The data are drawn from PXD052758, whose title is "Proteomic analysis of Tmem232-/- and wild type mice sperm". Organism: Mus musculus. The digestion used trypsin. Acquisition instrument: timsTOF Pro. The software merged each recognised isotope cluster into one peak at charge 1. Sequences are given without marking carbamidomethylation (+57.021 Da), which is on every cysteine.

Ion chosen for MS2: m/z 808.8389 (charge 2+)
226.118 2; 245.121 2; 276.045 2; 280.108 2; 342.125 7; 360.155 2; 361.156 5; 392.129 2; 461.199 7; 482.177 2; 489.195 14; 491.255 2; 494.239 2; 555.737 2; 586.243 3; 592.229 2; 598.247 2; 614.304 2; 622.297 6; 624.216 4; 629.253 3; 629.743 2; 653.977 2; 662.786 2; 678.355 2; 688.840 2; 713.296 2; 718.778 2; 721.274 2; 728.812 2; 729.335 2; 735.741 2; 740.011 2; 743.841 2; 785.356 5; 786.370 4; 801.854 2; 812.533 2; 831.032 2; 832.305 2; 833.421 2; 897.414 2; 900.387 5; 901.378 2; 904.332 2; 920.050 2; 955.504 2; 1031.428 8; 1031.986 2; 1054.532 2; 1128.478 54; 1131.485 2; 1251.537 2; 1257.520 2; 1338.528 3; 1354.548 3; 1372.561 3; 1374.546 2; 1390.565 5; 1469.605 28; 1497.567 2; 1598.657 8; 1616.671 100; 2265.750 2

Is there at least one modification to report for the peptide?
No, there is none to report.

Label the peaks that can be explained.
  491.255 y4
  622.297 y5 +M
  785.356 y6 +Y
  900.387 y7 +D
  1031.428 y8 +M
  1128.478 y9 +P
  1257.520 y10 +E
  1372.561 y11 +D
  1469.605 y12 +P
  360.155 b3 +FPD
  489.195 b4 +E
  586.243 b5 +P
  832.305 b7 +MD
  555.737 y9-18^2+
  1354.548 y11-18
  461.199 a4
  1616.671 precursor

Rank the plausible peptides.
#1 FPDEPMDYMTTNR, secure, 99%

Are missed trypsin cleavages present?
No site was missed.